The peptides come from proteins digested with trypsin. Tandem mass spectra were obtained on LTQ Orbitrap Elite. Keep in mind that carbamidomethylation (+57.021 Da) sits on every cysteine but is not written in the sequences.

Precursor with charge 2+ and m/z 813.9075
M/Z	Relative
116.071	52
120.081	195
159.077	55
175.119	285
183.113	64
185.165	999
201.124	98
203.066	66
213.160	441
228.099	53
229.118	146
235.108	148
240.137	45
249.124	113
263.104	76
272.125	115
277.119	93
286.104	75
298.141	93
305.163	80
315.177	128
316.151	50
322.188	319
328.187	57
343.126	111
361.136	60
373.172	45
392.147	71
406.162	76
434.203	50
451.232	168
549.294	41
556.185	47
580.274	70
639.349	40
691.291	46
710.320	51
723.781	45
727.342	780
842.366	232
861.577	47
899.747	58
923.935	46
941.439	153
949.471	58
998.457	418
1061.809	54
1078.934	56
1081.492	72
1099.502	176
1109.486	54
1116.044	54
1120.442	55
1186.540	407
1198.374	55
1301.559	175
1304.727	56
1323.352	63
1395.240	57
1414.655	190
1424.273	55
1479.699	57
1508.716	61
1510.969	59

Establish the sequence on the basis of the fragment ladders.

The precursor sits at m/z 813.9075 with charge 2+, so the neutral mass is 1625.800 Da.

y series | from C-terminus | start H2O + H+ (19.018):
y1 175.119: +156.101 = R
y2 322.188: +147.069 = F
y3 451.232: +129.044 = E
y4 580.274: +129.042 = E
y5 727.342: +147.068 = F
y6 842.366: +115.024 = D
y7 941.439: +99.073 = V
y8 998.457: +57.018 = G
y9 1099.502: +101.045 = T
y10 1186.540: +87.038 = S
y11 1301.559: +115.019 = D
y12 1414.655: +113.096 = L/I
Remaining mass between the last y ion and MH+: 212.15 = possibly L/I + V

Reading, N- to C-terminus: <212.15>LDSTGVDFEEFR (unresolved stretches are given as masses). Leu and Ile weigh the same, so both are written L.

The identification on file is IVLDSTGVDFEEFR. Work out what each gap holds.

- IV: calculated 212.152, observed 212.15
The peptide's calculated mass is 1625.794 Da.

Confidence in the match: 99%
Annotated peaks:
120.081  F immonium
159.077  internal-TG
175.119  y1
185.165  a2
201.124  internal-LD-CO
203.066  internal-DS
213.160  b2
229.118  internal-LD
235.108  internal-DF-CO
249.124  internal-FE-CO
263.104  internal-DF
272.125  internal-GVD
277.119  internal-FE
298.141  internal-LDS-H2O
305.163  y2-NH3
316.151  internal-LDS
322.188  y2
328.187  internal-VLD
361.136  internal-DSTG
373.172  internal-TGVD
392.147  internal-DFE
406.162  internal-FEE
434.203  y3-NH3
451.232  y3
580.274  y4
710.320  y5-NH3
727.342  y5
842.366  y6
941.439  y7
998.457  y8
1081.492  y9-H2O
1099.502  y9
1186.540  y10
1301.559  y11
1414.655  y12